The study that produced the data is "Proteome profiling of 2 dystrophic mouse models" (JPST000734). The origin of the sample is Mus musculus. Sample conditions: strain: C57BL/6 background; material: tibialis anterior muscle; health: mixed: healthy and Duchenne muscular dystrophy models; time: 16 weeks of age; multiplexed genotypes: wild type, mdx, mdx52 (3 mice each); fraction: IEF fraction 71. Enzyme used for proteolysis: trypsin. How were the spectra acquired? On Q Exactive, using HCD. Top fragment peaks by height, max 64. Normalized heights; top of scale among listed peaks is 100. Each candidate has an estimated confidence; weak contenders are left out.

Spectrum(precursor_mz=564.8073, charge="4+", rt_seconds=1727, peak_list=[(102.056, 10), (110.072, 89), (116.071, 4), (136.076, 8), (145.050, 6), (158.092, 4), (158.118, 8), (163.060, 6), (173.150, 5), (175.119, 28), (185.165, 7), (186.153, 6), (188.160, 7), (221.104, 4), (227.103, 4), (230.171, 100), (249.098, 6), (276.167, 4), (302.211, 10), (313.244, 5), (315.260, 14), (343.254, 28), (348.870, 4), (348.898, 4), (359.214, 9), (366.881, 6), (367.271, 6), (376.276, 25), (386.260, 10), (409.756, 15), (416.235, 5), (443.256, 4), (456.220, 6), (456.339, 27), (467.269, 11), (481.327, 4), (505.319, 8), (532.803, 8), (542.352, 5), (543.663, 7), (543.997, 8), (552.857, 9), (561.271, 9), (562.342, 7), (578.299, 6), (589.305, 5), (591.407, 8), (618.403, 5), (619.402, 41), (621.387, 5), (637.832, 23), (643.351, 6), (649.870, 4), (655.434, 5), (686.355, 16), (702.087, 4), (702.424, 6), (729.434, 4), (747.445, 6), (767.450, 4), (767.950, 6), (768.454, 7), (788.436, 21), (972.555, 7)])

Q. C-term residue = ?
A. Arginine (R)

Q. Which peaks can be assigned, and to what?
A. 102.056 is imm E | 110.072 is imm H | 136.076 is imm Y | 158.092 is y1-17 | 175.119 is y1 | 227.103 is int(EP) | 230.171 is intact tag | 315.260 is a1 | 343.254 is b1 | 409.756 is y5^2 | 443.256 is b5^2 | 456.339 is b2 | 467.269 is y6^2 | 589.305 is y8^2 | 591.407 is a3 | 619.402 is b3 | 637.832 is y9^2 | 686.355 is y10^2

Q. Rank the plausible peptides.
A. (+229.16)-LLYHEPPEDDK(+229.16)ASQR
Chance of being right: 0.99

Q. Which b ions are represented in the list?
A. b1, b2, b3 and b5.

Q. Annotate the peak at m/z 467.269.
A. m/z 467.269 represents y6^2, namely the last 6 residues (DKASQR), charge 2+.